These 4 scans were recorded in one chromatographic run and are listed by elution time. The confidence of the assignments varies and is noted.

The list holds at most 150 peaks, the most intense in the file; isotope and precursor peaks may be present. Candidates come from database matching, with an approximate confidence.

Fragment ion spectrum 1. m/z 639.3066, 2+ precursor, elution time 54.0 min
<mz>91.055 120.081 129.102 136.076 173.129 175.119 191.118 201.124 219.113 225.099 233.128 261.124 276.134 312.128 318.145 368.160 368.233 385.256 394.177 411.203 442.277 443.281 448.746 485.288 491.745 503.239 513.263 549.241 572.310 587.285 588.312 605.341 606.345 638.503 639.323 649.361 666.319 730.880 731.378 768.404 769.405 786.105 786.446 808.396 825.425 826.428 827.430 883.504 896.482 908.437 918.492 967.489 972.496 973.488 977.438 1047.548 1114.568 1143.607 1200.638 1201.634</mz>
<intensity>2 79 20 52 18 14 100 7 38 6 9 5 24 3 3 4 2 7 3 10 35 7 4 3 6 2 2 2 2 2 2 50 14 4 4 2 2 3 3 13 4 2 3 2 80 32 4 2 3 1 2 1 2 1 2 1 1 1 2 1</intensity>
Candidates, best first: no reliable match
Measured neutral mass: 1276.599 Da

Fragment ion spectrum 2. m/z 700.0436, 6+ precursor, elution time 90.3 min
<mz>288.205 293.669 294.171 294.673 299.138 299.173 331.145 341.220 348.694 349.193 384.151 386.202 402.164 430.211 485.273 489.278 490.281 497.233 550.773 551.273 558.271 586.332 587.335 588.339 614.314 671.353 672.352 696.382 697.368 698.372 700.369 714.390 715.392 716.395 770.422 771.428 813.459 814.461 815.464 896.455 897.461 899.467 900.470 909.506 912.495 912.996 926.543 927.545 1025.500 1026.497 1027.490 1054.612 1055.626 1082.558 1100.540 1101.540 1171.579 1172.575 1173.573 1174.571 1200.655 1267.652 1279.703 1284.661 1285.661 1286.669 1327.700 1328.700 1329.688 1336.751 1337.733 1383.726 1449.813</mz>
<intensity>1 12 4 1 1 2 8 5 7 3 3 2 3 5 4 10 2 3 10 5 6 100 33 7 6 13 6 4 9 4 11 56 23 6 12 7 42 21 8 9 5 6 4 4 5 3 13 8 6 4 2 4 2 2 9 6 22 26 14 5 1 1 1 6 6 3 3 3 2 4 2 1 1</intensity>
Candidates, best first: unknown
Measured neutral mass: 4194.218 Da

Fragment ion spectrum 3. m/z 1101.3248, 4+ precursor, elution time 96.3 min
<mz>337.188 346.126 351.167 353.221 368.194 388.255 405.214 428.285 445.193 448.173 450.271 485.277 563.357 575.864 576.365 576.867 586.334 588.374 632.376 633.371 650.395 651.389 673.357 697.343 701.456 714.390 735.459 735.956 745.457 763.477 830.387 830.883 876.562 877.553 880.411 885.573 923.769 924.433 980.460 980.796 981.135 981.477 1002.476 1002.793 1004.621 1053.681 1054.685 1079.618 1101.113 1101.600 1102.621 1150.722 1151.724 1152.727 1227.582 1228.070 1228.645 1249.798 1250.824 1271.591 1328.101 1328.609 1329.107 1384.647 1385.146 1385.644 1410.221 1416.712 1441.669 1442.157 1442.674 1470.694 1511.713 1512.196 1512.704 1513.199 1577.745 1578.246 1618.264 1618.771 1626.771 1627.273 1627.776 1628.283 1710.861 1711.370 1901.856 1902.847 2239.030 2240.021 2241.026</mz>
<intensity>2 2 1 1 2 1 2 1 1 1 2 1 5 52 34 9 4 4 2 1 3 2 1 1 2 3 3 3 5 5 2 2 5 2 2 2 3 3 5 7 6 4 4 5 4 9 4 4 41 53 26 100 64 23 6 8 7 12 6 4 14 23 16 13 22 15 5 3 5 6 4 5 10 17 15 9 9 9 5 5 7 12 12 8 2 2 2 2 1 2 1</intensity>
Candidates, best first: unassigned
Measured neutral mass: 4401.270 Da

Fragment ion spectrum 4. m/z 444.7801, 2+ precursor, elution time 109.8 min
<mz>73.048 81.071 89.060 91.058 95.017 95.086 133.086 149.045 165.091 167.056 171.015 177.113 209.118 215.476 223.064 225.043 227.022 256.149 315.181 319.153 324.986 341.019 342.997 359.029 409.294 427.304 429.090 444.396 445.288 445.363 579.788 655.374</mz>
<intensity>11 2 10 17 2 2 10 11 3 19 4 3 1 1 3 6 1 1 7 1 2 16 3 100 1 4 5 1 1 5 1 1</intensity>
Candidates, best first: no confident match
Measured neutral mass: 887.546 Da

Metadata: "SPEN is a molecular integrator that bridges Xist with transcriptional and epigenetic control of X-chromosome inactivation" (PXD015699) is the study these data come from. Biological source: Mus musculus. The sample: material: nuclear extract; extract: GFP-trap immunoprecipitate. The protease used was trypsin. Data were collected with HCD fragmentation on Q Exactive HF-X.